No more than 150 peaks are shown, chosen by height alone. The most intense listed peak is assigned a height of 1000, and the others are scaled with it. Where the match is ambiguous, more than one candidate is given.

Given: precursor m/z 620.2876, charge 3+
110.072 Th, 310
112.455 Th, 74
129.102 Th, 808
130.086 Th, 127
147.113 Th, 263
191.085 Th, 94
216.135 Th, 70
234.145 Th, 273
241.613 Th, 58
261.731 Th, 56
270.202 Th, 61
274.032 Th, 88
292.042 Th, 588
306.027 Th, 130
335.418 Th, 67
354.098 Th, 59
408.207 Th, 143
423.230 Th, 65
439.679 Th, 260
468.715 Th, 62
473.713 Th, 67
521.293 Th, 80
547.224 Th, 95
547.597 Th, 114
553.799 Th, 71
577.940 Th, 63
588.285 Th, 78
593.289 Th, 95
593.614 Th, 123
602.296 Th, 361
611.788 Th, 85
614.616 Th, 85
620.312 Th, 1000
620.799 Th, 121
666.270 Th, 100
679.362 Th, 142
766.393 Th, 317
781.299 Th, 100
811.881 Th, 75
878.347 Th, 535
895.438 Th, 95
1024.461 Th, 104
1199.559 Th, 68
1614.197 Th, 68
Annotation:
m/z 147.113: y1 +K
m/z 234.145: y2 +S
m/z 408.207: y4 +SS
m/z 521.293: y5 +L
m/z 679.362: y7 +GT
m/z 766.393: y8 +S
m/z 895.438: y9 +E
m/z 547.597: y15+++
m/z 129.102: y1-H2O
m/z 130.086: y1-NH3
m/z 216.135: y2-H2O
m/z 611.788: y12-NH3++
m/z 811.881: y15-H2O++
m/z 473.713: b8-H2O++
m/z 191.085: a2
m/z 614.616: precursor-NH3+++
m/z 110.072: H immonium
Top hit: M[Oxidation]AHTYSKEESGTLSSSK
Probability: 99%
PTMs: oxidation on M1
Formula: C76H123N21O31S
Calculated monoisotopic mass: 1857.8415 Da
Precursor mass error: -0.3 ppm
Cleavages seen: 8 of 16
Protein: Ankyrin repeat and SAM domain-containing protein 4B (ANKS4B, Q8N8V4)
Taxon: Homo sapiens
Measured neutral mass: 1857.841 Da
Order taken from the database: M1-A2, H3-E8, G11-T12

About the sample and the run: In terms of species, the sample is from Homo sapiens. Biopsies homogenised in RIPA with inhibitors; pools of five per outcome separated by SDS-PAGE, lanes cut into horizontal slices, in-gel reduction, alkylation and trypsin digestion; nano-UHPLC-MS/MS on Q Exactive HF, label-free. Conditions of this sample: run type: fraction series; material: kidney cortex biopsy, pooled; fraction: gel slice 13. Enzyme: trypsin. Instrument: Q Exactive HF.